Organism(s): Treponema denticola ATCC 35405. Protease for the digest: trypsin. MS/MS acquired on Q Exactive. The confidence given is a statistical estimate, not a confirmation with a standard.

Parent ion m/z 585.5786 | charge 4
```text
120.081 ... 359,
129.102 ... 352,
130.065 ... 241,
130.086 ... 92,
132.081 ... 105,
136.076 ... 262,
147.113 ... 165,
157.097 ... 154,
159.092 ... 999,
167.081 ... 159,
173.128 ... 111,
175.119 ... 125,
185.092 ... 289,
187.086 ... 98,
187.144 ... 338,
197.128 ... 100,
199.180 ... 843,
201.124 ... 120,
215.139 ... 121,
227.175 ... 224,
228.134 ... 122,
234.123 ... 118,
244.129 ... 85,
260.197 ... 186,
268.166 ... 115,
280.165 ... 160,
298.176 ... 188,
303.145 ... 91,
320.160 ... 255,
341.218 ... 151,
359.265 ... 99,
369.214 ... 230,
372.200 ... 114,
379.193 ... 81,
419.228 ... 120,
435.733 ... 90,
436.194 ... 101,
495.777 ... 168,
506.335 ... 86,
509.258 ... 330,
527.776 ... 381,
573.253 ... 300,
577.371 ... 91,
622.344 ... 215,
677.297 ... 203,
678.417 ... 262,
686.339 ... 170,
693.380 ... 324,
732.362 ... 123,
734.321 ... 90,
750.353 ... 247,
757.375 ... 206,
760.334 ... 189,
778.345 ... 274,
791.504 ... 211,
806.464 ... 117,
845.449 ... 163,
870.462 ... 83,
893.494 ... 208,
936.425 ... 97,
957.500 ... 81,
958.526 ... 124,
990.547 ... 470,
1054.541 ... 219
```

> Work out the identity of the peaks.
y_1 +R = 175.119 | y_3 +M[+15.9949]N = 436.194 | y_4 +H = 573.253 | y_5 +I = 686.339 | y_6 +A = 757.375 | y_6 2+ = 379.193 | y_7 +L = 870.462 | y_7 2+ = 435.733 | y_8 +S = 957.500 | y_9 +P = 1054.541 | y_9 2+ = 527.776 | b_2 +LI = 227.175 | b_3 +N = 341.218 | b_7 = 845.449 | b_8 +L = 958.526 | y_3-CH4SO = 372.200 | y_4-CH4SO = 509.258 | y_5-CH4SO = 622.344 | y_6-CH4SO = 693.380 | y_7-CH4SO = 806.464 | y_8-CH4SO = 893.494 | y_9-CH4SO = 990.547 | y_9-CH4SO 2+ = 495.777 | a_2 = 199.180 | int. IPS-H2O = 280.165 | int. IPS = 298.176 | int. PSLA = 369.214 | Imm-F = 120.081

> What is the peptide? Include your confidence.
1. LINFDKNLLTIPSLAIHM[+15.9949]NR (confidence 99%)
Another precursor seems to contribute: YRGEGNTWLTAFVLK, 3+, precursor 585.65. Ions: y_1 = 147.113 | y_2 = 260.197 | y_3 = 359.265 | y_4 = 506.335 | y_5 = 577.371 | b_6 = 677.297 | y_6 = 678.417 | b_7 = 778.345 | y_7 = 791.504